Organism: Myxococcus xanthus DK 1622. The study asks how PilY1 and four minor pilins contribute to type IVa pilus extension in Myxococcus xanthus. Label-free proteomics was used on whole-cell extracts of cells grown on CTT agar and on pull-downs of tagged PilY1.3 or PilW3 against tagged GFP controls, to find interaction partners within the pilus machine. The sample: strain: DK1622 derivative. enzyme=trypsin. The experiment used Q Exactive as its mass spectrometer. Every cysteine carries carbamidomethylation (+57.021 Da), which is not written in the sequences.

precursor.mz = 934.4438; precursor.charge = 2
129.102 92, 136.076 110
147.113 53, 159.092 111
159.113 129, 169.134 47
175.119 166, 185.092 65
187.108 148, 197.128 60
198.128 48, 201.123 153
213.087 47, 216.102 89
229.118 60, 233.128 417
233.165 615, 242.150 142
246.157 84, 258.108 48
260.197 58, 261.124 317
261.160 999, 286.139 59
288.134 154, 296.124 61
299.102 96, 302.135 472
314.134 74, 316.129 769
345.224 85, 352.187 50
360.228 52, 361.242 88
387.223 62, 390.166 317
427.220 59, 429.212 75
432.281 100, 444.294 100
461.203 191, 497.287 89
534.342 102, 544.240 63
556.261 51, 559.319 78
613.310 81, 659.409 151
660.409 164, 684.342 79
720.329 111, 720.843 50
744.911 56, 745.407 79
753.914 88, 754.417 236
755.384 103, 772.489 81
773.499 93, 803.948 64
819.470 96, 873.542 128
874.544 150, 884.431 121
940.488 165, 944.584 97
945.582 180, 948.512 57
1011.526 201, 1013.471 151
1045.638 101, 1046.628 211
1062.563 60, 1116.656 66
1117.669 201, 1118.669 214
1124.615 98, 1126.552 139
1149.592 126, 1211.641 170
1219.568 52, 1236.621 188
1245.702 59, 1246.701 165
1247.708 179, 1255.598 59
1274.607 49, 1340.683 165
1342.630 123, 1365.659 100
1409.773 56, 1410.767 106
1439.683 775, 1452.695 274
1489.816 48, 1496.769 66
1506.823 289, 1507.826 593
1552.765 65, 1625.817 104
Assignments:
* 175.119 = y1 +R
* 684.342 = y5
* 755.384 = y6 +A
* 884.431 = y7 +E
* 1013.471 = y8 +E
* 1126.552 = y9 +L
* 1342.630 = y11 +SE
* 1439.683 = y12 +P
* 1552.765 = y13 +I
* 316.129 = b2 +WE
* 429.212 = b3 +I
* 1255.598 = b11
* 288.134 = a2
* 296.124 = internal PSE-H2O
* 314.134 = internal PSE
* 427.220 = internal EIPS
* 556.261 = internal PSELE
* 136.076 = imm Y
* 159.092 = imm W
Candidates, best first:
#1 WEIPSELEEAAYQFR (0.99)
Chemical formula: C86H122N20O27; Theoretical neutral mass: 1866.8788 Da; Mass error: -3.1 ppm; Matched intensity: 22%; Bond coverage: 10 of 14; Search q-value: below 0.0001; Precursor neutral mass: 1866.873 Da; Order taken from the database: W1-E2, S5-E6, Y12-F14
Further peaks fit a co-eluting peptide: SVDISESSNEFLDVVAR, 2+, precursor 933.96. Ions: b2 187.108, y2 246.157, b3 302.135, y3 345.224, y4 444.294, y5 559.319, y7 819.470, y8 948.512, y9 1062.563, y10 1149.592, y11 1236.621, y12 1365.659, y13 1452.695